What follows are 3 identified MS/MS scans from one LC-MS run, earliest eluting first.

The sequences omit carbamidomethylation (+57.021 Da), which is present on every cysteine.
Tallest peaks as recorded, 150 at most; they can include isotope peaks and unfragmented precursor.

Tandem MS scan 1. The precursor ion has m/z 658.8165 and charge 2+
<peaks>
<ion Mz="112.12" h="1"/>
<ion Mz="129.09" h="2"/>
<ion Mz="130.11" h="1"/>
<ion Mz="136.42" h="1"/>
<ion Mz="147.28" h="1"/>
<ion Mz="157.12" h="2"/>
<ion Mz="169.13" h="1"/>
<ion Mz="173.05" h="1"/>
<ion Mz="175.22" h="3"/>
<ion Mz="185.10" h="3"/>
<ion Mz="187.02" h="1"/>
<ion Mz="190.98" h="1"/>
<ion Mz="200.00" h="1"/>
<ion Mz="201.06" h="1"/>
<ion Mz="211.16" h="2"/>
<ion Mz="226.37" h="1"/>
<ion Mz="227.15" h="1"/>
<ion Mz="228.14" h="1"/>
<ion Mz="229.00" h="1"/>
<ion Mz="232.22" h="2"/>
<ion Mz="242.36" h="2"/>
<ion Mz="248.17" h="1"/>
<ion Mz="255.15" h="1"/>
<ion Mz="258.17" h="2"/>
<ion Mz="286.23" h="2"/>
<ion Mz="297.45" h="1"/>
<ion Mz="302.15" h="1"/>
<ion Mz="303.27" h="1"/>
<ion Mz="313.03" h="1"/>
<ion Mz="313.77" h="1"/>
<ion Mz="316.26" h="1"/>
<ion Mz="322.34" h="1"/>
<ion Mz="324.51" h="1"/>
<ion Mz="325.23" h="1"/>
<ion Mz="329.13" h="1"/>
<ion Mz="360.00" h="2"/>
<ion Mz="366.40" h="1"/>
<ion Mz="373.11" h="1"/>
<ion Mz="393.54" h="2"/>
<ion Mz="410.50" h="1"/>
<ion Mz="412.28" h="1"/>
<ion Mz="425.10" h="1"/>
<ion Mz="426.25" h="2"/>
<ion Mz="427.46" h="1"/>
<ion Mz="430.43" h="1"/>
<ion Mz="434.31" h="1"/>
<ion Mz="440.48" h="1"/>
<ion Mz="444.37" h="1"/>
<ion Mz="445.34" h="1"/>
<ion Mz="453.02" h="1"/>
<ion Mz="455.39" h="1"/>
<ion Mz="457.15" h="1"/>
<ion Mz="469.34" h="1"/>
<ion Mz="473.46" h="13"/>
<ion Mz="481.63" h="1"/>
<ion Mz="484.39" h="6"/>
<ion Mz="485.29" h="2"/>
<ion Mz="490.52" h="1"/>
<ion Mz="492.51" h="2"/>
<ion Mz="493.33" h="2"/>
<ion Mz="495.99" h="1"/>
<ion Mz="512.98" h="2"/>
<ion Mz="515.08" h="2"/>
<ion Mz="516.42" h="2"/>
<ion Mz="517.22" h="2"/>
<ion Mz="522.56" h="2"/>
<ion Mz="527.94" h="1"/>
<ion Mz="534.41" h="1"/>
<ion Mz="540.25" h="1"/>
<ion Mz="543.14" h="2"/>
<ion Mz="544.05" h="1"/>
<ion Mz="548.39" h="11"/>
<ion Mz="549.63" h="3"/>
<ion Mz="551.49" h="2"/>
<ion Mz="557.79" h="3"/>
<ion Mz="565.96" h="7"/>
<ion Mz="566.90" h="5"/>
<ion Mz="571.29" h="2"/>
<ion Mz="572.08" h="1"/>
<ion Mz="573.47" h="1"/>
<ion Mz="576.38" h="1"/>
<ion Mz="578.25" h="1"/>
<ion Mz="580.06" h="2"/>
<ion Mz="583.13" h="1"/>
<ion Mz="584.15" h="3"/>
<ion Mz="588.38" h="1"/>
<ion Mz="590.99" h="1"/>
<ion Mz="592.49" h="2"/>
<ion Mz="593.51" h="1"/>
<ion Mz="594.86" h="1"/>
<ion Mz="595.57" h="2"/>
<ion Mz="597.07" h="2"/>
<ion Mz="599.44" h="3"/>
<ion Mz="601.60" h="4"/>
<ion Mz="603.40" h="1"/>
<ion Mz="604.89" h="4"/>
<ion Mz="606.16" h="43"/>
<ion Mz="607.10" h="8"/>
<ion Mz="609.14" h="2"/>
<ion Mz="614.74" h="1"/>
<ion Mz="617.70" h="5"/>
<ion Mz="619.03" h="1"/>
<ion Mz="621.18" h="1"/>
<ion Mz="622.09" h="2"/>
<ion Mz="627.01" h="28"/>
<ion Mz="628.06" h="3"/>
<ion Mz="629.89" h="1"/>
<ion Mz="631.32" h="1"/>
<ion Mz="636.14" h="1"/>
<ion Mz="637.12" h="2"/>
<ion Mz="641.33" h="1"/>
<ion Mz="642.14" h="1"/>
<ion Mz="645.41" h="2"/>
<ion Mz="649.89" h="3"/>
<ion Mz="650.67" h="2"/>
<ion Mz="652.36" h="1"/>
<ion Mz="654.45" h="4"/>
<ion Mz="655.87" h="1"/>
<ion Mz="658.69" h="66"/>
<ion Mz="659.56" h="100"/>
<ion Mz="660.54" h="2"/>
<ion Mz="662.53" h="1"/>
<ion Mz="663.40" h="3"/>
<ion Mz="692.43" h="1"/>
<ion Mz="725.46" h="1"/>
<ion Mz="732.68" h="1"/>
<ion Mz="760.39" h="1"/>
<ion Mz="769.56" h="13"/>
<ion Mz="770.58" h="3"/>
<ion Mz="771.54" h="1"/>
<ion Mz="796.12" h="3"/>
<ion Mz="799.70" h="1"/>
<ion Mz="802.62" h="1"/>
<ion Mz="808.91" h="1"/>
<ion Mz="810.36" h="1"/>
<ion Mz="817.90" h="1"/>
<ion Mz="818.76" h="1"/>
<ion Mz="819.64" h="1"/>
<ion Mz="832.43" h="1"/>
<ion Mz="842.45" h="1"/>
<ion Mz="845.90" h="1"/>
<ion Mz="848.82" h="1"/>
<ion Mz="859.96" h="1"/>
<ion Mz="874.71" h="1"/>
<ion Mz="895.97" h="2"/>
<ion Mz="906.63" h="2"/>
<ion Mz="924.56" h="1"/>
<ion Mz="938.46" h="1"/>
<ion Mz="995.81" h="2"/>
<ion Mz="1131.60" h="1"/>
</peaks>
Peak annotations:
- 769.56: b7
- 548.39: y4
- 654.45: b6
- 175.22: y1
- 770.58: b7 M+1
- 663.40: y5
- 645.41: y5-H2O
- 426.25: b4
- 760.39: y6-H2O
- 322.34: y2
Peptide: ARTPLDDPEM(+15.99)R (very likely, 90%)

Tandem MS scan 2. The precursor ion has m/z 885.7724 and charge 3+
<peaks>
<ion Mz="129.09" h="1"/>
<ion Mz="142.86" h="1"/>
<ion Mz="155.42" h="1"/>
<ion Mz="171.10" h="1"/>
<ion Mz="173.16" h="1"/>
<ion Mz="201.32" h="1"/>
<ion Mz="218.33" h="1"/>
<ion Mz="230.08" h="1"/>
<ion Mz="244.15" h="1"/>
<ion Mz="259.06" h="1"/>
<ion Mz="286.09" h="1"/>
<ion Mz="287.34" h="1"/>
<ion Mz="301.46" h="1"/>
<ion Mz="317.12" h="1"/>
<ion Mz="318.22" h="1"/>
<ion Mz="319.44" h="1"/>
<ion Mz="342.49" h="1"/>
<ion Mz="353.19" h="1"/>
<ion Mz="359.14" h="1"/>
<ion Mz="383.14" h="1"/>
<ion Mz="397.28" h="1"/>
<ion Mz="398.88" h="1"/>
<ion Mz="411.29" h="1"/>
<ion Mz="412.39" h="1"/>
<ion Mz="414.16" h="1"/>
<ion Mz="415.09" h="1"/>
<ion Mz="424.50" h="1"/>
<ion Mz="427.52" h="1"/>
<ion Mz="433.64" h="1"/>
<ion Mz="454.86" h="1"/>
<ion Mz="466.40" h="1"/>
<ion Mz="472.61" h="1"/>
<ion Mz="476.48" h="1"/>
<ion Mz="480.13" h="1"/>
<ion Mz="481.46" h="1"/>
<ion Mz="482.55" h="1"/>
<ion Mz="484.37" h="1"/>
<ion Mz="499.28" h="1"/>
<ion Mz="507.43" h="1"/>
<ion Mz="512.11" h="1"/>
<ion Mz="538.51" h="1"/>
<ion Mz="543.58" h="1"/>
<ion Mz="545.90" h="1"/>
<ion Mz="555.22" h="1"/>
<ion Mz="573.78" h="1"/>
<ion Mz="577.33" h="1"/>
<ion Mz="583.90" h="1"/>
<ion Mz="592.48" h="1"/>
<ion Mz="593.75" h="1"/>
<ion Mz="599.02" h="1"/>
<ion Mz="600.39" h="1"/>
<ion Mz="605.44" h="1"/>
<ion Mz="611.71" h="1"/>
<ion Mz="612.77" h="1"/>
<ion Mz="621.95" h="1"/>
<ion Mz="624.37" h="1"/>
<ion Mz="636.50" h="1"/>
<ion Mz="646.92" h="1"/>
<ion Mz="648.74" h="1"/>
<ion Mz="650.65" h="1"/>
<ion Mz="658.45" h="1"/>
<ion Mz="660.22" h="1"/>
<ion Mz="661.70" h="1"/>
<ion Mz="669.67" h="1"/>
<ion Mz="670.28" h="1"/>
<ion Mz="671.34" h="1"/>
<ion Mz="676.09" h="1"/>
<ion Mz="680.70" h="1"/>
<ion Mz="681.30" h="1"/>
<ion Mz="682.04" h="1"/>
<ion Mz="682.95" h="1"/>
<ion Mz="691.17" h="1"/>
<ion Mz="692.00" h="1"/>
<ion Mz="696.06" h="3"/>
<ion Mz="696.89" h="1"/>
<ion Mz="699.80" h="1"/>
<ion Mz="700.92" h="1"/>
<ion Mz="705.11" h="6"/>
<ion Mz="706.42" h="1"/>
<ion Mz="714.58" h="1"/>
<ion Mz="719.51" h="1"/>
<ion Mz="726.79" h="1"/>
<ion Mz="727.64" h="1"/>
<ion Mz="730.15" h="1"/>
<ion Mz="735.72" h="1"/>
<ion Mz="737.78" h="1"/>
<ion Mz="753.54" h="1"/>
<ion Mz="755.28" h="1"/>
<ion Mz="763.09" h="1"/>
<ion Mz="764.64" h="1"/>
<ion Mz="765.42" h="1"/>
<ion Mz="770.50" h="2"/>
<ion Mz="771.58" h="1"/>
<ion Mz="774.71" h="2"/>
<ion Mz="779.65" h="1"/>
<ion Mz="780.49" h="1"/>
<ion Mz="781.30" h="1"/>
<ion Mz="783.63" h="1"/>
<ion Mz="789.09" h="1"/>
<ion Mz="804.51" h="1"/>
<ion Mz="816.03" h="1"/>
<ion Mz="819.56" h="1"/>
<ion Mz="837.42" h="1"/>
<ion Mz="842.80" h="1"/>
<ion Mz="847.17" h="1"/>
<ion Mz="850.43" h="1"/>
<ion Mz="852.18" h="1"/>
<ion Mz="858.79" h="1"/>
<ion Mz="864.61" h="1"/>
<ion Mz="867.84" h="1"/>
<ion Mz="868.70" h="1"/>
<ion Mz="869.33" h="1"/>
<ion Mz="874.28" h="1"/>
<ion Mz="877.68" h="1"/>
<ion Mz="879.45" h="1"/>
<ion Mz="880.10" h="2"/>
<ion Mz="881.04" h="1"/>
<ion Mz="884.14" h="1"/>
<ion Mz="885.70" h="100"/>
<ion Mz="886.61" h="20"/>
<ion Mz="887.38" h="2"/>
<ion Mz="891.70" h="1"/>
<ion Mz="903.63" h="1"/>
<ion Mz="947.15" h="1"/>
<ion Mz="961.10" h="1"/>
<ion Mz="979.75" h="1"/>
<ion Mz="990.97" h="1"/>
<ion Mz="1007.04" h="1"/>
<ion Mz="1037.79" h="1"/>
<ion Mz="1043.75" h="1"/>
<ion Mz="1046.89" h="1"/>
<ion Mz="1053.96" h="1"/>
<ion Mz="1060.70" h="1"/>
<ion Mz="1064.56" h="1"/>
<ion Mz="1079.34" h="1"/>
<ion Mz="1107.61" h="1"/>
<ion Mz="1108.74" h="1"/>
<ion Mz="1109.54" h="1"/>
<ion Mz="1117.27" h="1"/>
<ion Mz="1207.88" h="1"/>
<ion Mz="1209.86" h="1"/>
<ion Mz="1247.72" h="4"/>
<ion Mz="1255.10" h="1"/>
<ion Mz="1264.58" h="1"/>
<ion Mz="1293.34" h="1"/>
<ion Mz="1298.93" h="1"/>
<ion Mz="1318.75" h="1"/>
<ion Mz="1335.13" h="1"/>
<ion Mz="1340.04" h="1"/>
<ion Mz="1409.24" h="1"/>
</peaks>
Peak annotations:
- 705.11: b14^2
- 1247.72: y11
- 696.06: b14-H2O^2
- 880.10: prec-H2O^3
- 774.71: y14^2
- 624.37: y11^2
- 850.43: y7
- 903.63: b18^2
- 1108.74: b11
- 1318.75: y12
- 1209.86: b12
- 1109.54: b11 M+1
- 660.22: y12^2
- 555.22: b11^2
- 979.75: b10
- 789.09: b16^2
- 753.54: b15^2
- 1117.27: b22^2
- 669.67: b13^2
- 454.86: b9^2
- 947.15: b19^2
- 287.34: b3
- 605.44: b12^2
Peptide: TNARPSPALAETKAPANDSPQDFEK (near certain, 98%)

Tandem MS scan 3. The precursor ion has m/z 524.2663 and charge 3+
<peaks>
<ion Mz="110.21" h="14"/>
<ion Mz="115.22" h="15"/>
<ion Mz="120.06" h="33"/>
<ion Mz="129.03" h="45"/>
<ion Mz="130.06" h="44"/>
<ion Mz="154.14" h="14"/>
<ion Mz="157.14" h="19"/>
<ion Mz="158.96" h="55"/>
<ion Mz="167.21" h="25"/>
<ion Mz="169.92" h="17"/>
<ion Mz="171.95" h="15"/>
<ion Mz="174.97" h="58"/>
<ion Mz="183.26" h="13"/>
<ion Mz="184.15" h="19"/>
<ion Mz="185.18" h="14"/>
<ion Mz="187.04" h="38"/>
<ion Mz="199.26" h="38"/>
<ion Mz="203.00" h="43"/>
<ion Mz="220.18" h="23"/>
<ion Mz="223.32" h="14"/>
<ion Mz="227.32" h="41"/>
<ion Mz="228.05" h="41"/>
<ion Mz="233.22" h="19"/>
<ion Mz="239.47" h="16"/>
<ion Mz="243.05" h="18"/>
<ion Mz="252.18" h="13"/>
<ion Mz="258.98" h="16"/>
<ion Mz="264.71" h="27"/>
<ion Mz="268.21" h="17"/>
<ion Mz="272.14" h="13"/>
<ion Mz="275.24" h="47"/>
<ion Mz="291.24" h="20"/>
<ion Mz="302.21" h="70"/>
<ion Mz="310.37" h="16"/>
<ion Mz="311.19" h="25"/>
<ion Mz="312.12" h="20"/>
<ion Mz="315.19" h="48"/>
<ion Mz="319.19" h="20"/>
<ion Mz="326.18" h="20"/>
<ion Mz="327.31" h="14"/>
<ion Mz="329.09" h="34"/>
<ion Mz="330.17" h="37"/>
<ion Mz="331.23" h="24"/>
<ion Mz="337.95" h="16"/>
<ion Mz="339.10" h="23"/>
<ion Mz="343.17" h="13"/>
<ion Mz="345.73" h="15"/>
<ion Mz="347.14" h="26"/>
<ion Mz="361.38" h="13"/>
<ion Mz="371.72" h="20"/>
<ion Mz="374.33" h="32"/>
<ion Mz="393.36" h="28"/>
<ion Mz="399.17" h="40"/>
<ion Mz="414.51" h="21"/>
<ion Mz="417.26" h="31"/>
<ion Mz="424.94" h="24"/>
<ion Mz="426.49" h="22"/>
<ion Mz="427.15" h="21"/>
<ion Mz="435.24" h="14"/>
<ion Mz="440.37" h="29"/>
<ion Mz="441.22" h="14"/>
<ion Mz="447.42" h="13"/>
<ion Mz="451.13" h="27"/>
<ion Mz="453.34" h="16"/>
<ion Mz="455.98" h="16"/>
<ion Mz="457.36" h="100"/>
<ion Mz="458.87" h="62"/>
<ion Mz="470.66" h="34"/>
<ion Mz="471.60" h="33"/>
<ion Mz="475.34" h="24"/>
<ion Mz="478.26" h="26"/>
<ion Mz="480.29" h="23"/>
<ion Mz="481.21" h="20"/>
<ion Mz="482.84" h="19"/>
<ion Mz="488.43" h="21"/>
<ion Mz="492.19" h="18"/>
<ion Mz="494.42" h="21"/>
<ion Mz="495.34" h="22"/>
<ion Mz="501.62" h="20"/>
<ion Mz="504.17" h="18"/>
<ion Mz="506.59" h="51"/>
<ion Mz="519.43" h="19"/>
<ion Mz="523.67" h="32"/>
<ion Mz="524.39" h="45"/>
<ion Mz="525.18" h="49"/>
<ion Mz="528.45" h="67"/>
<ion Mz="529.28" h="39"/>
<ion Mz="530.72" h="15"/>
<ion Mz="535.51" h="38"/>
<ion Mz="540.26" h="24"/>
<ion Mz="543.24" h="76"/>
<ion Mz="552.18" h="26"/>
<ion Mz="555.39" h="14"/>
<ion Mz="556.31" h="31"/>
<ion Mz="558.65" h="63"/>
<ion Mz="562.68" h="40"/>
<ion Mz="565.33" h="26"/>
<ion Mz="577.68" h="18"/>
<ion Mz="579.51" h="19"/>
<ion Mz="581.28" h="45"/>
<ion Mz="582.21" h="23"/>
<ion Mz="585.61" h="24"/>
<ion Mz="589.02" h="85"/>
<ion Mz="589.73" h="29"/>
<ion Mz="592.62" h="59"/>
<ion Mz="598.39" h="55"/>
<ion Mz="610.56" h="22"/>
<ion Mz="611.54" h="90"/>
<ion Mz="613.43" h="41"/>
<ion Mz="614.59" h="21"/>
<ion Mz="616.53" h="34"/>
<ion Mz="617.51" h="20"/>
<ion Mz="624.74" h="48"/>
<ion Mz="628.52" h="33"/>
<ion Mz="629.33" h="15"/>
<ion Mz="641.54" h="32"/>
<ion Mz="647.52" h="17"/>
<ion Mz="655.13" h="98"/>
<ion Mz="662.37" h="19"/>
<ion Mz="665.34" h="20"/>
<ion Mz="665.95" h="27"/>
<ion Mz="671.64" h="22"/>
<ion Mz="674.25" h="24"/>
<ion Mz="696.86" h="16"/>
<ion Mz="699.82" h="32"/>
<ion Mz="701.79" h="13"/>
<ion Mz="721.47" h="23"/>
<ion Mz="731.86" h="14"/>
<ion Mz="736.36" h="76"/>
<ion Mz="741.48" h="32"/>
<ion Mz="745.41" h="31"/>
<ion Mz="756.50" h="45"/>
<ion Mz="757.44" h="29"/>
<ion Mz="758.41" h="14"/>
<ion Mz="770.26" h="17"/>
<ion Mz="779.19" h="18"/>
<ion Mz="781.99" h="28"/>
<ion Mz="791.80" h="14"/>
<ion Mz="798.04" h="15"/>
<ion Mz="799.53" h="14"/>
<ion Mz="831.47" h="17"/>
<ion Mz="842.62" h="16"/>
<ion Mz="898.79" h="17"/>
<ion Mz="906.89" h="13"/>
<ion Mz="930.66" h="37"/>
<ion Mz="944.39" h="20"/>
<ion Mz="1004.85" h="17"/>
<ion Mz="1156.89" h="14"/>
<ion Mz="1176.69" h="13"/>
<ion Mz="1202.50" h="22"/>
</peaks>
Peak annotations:
- 457.36: y4
- 528.45: y5
- 174.97: y1
- 158.96: imm. W
- 315.19: b7^2
- 756.50: y7
- 129.03: b2
- 329.09: y3
- 641.54: y6
- 272.14: y2
Peptide: GAAQVMAWDLAQGPR (near certain, 99%)

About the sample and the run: The biological material was derived from Methylorubrum extorquens PA1. Cells lysed in 8 M urea by sonication, reduced with TCEP, alkylated with iodoacetamide, trypsin-digested, C18-desalted; nanoLC on a 50 cm EASY-Spray C18 column, Orbitrap Fusion DDA top-speed with HCD and ion-trap MS2. Sample details: strain: PA1; material: bacterial cells. The proteins had been digested by trypsin. Note that the data were acquired on Orbitrap Fusion with HCD fragmentation. Fragment masses are of low resolution, good to about 0.5 m/z.